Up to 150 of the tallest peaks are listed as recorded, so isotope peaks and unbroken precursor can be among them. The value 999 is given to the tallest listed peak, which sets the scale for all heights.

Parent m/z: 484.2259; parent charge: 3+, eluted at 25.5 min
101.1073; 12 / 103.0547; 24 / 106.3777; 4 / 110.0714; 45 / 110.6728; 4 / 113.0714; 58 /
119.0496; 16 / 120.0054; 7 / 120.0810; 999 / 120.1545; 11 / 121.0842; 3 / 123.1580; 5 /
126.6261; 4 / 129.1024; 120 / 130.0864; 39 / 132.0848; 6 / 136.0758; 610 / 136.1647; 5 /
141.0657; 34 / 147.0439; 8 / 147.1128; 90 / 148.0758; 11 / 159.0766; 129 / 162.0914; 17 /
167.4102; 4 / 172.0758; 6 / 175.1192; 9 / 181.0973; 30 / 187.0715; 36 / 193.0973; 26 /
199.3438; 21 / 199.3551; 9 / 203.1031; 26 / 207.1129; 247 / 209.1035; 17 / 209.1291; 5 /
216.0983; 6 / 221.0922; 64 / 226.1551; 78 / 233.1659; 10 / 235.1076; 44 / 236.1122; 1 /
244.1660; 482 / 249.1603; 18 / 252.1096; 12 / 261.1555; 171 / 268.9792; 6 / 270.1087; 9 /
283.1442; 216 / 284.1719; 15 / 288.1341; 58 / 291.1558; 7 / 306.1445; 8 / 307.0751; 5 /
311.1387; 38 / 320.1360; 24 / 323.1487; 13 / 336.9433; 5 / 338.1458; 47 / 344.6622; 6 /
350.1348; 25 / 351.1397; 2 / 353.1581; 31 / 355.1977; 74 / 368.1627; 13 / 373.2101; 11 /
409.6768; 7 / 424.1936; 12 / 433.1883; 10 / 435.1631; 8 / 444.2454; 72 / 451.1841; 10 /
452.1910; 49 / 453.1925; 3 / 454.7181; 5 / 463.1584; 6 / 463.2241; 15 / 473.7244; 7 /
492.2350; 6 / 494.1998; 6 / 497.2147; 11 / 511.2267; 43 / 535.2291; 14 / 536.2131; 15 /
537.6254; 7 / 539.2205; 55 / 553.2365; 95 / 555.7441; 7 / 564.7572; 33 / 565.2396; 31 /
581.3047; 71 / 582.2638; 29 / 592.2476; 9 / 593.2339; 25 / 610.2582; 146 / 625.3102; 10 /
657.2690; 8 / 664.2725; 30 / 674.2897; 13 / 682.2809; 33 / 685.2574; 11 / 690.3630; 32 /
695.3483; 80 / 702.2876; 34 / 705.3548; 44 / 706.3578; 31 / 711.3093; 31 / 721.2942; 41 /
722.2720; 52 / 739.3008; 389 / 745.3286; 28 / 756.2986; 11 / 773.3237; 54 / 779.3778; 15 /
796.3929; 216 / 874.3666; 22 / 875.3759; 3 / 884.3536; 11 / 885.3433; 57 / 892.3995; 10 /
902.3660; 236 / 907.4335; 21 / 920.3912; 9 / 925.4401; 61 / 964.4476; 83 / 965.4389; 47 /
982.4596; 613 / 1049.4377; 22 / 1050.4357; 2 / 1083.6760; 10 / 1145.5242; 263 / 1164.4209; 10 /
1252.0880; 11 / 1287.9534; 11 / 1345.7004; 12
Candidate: ASFYGETNHAEPK (confident, 99%)
Modified residues: none | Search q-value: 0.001 | Neutral mass: 1449.656 Da | Order not shown by the fragments: A1-S2
Assigned peaks: 147.11 -> y1 | 244.17 -> y2 | 373.21 -> y3 | 444.25 -> y4 | 581.30 -> y5 | 291.16 -> y5(2+) | 695.35 -> y6 | 796.39 -> y7 | 925.44 -> y8 | 463.22 -> y8(2+) | 982.46 -> y9 | 1145.52 -> y10 | 159.08 -> b2 | 306.14 -> b3 | 129.10 -> y1-H2O | 130.09 -> y1-NH3 | 226.16 -> y2-H2O | 355.20 -> y3-H2O | 907.43 -> y8-H2O | 964.45 -> y9-H2O | 965.44 -> y9-NH3 | 564.76 -> y10-NH3(2+) | 141.07 -> b2-H2O | 288.13 -> b3-H2O | 187.07 -> internal GE | 193.10 -> internal YG-CO | 207.11 -> internal SF-CO | 209.10 -> internal HA | 216.10 -> internal TN | 221.09 -> internal YG | 235.11 -> internal SF | 252.11 -> internal NH | 283.14 -> internal FY-CO | 311.14 -> internal FY | 320.14 -> internal HAE-H2O | 323.15 -> internal NHA | 338.15 -> internal HAE | 350.13 -> internal YGE | 353.16 -> internal TNH | 368.16 -> internal FYG | 424.19 -> internal TNHA | 451.18 -> internal YGET | 452.19 -> internal NHAE | 101.11 -> imm. K | 110.07 -> imm. H | 120.08 -> imm. F | 136.08 -> imm. Y | 121.08 -> imm. F isotope | 236.11 -> internal SF isotope | 351.14 -> internal YGE isotope | 453.19 -> internal NHAE isotope

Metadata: Conditions of this sample: organism: Treponema phagedenis; material: cell pellet. Proteins were digested with trypsin. Instrument of acquisition: Q Exactive.